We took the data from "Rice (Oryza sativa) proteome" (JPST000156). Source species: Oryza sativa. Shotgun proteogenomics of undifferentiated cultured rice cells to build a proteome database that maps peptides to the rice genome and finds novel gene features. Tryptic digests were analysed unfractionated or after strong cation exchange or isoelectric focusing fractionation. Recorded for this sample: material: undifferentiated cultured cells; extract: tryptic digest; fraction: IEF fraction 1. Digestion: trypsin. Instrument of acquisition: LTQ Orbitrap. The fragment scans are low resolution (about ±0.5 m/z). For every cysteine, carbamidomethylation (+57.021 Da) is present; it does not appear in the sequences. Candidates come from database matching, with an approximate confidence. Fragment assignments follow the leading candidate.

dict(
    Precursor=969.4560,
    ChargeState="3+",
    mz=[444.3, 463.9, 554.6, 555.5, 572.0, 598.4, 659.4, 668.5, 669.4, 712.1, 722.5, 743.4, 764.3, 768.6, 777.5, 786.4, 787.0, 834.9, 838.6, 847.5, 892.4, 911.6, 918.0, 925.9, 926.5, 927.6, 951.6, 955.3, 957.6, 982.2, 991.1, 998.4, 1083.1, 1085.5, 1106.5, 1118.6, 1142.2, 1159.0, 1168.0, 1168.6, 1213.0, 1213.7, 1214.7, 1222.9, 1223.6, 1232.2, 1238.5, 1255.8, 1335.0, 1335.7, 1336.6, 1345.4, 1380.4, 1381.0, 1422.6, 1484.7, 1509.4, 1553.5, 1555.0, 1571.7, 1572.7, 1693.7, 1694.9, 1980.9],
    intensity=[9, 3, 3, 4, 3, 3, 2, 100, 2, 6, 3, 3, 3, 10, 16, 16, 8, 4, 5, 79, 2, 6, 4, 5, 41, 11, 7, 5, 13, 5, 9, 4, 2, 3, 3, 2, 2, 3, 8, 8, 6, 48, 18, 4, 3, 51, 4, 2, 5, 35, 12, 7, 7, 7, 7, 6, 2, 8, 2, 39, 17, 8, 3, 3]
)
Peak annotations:
- 444.3: y4
- 926.5: y8
- 463.9: y8²⁺
- 1238.5: y11 +PSQ
- 1335.7: y12 +P
- 668.5: y12²⁺
- 1422.6: y13 +S
- 712.1: y13²⁺
- 1693.7: y16 +PSS
- 847.5: y16²⁺
- 955.3: y18²⁺ +SQ
- 1106.5: y21²⁺ +SES
- 1142.2: y22²⁺ +A
- 1085.5: b10
- 1213.7: b11 +Q
- 1484.7: b14 +PSS
- 1571.7: b15 +S
- 786.4: b15²⁺
- 834.9: b16²⁺ +P
- 1980.9: b19 +PSQ
- 991.1: b19²⁺
- 1232.2: b23²⁺
- 1345.4: b25²⁺ +PE
- 1381.0: b26²⁺ +A
- 777.5: b15-H2O²⁺
- 918.0: b18-H2O²⁺
- 982.2: b19-H2O²⁺
- 1159.0: b22-H2O²⁺
- 927.6: y8 M+1
- 1214.7: b11 M+1
- 1336.6: y12 M+1
- 1572.7: b15 M+1
- 1694.9: y16 M+1
Peptide: IQRPEASESSQPSSSPPSQPQEQPEAK, probability 99%
Mods: none; Chemical formula: C120H192N36O48; Precursor error: -7.8 ppm; Matched intensity: 80%; Bond coverage: 12 of 26; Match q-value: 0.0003; Neutral mass: 2905.346 Da; Residues whose order the peaks leave open: I1-E5, S7-S9, P12-S14, P17-Q19, P20-Q23, P24-E25